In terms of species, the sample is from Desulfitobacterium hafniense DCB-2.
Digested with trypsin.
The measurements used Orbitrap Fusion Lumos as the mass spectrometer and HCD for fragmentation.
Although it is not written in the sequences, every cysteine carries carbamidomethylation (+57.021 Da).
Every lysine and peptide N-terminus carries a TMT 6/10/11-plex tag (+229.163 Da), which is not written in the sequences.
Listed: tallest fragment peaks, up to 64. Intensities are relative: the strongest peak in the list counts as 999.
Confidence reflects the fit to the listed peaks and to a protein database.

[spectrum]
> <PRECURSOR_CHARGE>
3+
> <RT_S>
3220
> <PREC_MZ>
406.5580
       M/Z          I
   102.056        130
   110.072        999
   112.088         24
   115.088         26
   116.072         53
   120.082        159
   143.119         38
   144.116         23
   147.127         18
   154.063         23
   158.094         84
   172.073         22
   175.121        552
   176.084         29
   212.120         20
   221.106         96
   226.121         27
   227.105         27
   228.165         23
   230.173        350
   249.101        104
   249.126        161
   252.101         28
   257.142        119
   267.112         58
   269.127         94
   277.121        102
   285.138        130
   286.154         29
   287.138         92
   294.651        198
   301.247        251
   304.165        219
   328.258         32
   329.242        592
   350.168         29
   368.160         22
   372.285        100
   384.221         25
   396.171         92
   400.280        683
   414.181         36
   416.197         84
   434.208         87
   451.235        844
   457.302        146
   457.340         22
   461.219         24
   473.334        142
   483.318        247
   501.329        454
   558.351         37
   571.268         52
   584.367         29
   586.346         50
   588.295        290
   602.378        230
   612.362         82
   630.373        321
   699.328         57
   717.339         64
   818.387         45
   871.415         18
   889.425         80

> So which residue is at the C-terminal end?
Arginine, written R.

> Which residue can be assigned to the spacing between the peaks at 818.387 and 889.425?
The two peaks differ by 71.038; this matches alanine (A), residue mass 71.037.

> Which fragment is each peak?
y1 +R 175.121
y2 +E 304.165
y3 +F 451.235
y3^2 226.121
y4 +H 588.295
y4^2 294.651
y5 +E 717.339
y6 +T 818.387
y7 +A 889.425
b1 +V 329.242
b2 +A 400.280
b3 +T 501.329
b4 +E 630.373
b5^2 +H 384.221
y1-NH3 158.094
y2-H2O 286.154
y2-NH3 287.138
y3-NH3 434.208
y4-NH3 571.268
y5-H2O 699.328
y5-H2O^2 350.168
y7-H2O 871.415
b3-H2O 483.318
b4-H2O 612.362
a1 301.247
a2 372.285
a3 473.334
a4 602.378
internal-EH-H2O 249.101
internal-FE-CO 249.126
internal-HF-CO 257.142
internal-EH 267.112
internal-FE 277.121
internal-HF 285.138
internal-TEH 368.160
internal-EHF-H2O 396.171
internal-EHF 414.181
Imm-E 102.056
Imm-H 110.072
Imm-R-NH3 112.088
Imm-F 120.082
whole tag 230.173

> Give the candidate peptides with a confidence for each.
1. VATEHFER - very strong

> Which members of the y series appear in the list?
y1, y2, y3, y4, y5, y6 and y7.

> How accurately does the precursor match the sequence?
Calculated m/z 406.5541 implies an error of +9.7 ppm.

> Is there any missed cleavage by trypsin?
No site was missed.

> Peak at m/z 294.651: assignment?
Peak at m/z 294.651, assigned y4^2: the last 4 residues (HFER), charge 2+.